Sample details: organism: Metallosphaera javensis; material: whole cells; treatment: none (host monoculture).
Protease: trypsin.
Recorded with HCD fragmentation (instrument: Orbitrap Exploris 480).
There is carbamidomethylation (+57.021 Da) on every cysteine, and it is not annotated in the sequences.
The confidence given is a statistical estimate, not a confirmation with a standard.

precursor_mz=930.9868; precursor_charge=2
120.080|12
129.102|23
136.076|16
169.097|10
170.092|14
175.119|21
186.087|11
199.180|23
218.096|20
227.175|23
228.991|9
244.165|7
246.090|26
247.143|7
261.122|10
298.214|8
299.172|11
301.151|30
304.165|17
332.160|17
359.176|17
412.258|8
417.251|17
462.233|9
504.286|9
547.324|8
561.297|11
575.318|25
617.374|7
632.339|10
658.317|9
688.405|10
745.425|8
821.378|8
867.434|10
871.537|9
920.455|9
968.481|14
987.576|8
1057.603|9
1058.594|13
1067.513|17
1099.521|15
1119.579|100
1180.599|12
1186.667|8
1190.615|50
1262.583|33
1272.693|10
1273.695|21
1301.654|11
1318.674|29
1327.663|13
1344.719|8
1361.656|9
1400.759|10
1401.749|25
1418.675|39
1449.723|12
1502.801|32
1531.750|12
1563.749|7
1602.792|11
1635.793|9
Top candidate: ILANMQAPNYLAGEISR
Estimated confidence: 99%
Mods: none
Bond coverage: 11 of 16
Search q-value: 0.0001
Neutral mass: 1859.959 Da
Order taken from the database: P8-Y10, E14-S16
Fragment matches: y1 +R at 175.119; y4 +EIS at 504.286; y5 +G at 561.297; y6 +A at 632.339; y7 +L at 745.425; y10 +PNY at 1119.579; y11 +A at 1190.615; y12 +Q at 1318.674; y13 +M at 1449.723; y14 +N at 1563.749; b2 +IL at 227.175; b3 +A at 298.214; b4 +N at 412.258; y12-NH3 at 1301.654; b10-NH3 at 1099.521; a2 at 199.180; int(LAN) at 299.172; int(NYLA) at 462.233; immonium Y at 136.076
Likely co-fragmented peptide: NMITGASQADAAILAVSAR (2+), giving b2 at 246.090; b3 at 359.176; y9 at 871.537; y11 at 1057.603; y13 at 1272.693; y15 at 1400.759